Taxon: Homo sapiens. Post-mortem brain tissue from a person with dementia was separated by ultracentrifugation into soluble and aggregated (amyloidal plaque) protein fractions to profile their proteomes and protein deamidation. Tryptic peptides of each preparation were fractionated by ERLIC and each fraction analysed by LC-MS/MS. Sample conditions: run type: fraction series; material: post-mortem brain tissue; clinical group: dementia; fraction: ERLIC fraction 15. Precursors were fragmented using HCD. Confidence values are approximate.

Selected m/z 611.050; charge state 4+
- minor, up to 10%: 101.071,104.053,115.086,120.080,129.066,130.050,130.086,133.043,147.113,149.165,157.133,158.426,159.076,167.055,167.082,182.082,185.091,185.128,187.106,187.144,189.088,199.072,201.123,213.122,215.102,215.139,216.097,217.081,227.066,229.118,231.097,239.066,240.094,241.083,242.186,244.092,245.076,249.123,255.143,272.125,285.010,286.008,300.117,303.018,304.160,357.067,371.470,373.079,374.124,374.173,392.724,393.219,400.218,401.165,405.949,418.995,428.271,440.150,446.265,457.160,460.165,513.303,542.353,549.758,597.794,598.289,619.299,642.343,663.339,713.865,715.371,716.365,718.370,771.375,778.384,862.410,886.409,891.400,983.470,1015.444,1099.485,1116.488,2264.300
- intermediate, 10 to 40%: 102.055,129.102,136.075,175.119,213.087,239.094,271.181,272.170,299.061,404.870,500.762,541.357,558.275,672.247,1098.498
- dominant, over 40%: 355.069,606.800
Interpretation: LKGDVEEDETIPDSEQDIRPR
Estimated probability: 99%
Modified residues: none | Chemical formula: C101H165N29O41 | Backbone bonds with an ion: 15 of 20
Peaks accounted for: immonium Q = 101.071 | immonium E = 102.055 | y1+ = 175.119 | int. PD-CO = 185.091 | int. DV-CO = 187.106 | int. TI-CO = 187.144 | int. SE-CO = 189.088 | int. SE-H2O = 199.072 | int. VE-CO = 201.123 | int. PD = 213.087 | int. DV = 215.102 | int. TI = 215.139 | int. QD-CO = 216.097 | int. SE = 217.081 | int. ED-H2O = 227.066 | int. VE = 229.118 | int. ET = 231.097 | b2+ = 242.186 | int. QD = 244.092 | int. ED = 245.076 | y2-NH3+ = 255.143 | y4++ = 271.181 | int. GDV = 272.125 | y2+ = 272.170 | int. PDS = 300.117 | y6++ = 392.724 | int. KGDV = 400.218 | int. GDVE = 401.165 | y10+++ = 404.870 | y3+ = 428.271 | int. DSEQ = 460.165 | y8++ = 500.762 | b5+ = 513.303 | y4+ = 541.357 | b10-H2O++ = 549.758 | y9++ = 558.275 | y10-H2O++ = 597.794 | y10-NH3++ = 598.289 | y10++ = 606.800 | b6+ = 642.343 | y11++ = 663.339 | int. PDSEQD = 672.247 | y12++ = 713.865 | b7+ = 771.375 | y13++ = 778.384 | b8+ = 886.409 | b9+ = 1015.444 | b10-H2O+ = 1098.498 | b10-NH3+ = 1099.485 | b10+ = 1116.488